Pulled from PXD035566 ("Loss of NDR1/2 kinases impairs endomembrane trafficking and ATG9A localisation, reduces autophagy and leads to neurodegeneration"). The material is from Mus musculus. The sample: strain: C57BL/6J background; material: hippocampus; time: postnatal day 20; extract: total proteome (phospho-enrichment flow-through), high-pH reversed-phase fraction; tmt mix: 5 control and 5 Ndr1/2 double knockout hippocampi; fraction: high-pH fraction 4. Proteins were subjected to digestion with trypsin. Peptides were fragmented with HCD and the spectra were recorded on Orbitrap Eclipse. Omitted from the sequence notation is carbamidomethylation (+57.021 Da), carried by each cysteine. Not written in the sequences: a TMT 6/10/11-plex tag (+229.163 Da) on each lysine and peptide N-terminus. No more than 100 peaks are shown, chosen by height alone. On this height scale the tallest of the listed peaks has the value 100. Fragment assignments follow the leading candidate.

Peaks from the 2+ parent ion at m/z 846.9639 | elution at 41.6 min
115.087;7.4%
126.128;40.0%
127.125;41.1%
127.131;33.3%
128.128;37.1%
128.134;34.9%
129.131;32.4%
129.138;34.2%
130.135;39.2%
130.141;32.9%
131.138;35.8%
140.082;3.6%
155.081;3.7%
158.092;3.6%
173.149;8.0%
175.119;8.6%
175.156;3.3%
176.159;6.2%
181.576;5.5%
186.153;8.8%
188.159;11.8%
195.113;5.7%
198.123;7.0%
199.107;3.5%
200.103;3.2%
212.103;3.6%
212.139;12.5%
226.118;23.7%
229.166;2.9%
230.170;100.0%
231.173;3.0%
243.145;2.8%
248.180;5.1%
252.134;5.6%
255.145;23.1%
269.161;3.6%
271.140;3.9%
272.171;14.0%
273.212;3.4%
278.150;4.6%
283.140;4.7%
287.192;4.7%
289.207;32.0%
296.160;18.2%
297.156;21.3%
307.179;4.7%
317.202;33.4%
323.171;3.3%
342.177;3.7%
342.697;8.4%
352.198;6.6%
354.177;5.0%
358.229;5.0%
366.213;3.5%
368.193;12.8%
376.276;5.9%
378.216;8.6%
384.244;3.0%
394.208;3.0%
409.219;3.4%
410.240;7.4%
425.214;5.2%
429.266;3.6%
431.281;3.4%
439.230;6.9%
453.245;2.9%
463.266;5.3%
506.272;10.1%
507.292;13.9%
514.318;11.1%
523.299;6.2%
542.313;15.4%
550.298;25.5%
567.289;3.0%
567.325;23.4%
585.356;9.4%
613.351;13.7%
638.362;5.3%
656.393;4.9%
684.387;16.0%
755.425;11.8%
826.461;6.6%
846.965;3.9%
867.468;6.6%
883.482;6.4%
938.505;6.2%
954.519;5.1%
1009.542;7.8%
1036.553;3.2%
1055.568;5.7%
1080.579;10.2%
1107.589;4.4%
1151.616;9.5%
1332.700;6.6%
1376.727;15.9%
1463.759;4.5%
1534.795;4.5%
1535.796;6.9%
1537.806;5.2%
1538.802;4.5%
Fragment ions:
ion	m/z
y(1)	175.12
y(2)	272.17
y(5)	567.33
y(6)	638.36
y(9)	867.47
y(10)	938.51
y(11)	1009.54
y(12)	1080.58
y(13)	1151.62
y(15)	1376.73
b(1)	317.20
b(3)	542.31
b(4)	613.35
b(5)	684.39
b(6)	755.43
b(7)	826.46
b(8)	883.48
b(9)	954.52
b(10)	1055.57
y(1)-NH3	158.09
y(2)-NH3	255.15
y(4)-NH3	453.25
y(5)-NH3	550.30
a(1)	289.21
a(3)	514.32
a(4)	585.36
a(5)	656.39
precursor^2	846.97
int AAG	200.10
int QAA	271.14
int PPT-H2O	278.15
int PPT	296.16
int PQA	297.16
int QAAA	342.18
int PQAA	368.19
int PQAAA	439.23
intact tag	230.17
tag reporter	126.13
tag reporter	127.13
tag reporter	127.13
tag reporter	128.13
tag reporter	128.13
tag reporter	129.13
tag reporter	129.14
tag reporter	130.14
tag reporter	130.14
tag reporter	131.14
intact tag+i	231.17
Peptide candidates:
1) SPQAAAAGATAPPTPR - 99%
Modifications: only the fixed ones | Chemical formula: C70[13C]4H122N21[15N]O23 | Share of listed intensity explained: 74% | Bond coverage: 12 of 15 | Protein: Vezatin (Vezt, Q3ZK22) | Protein positions: 701-716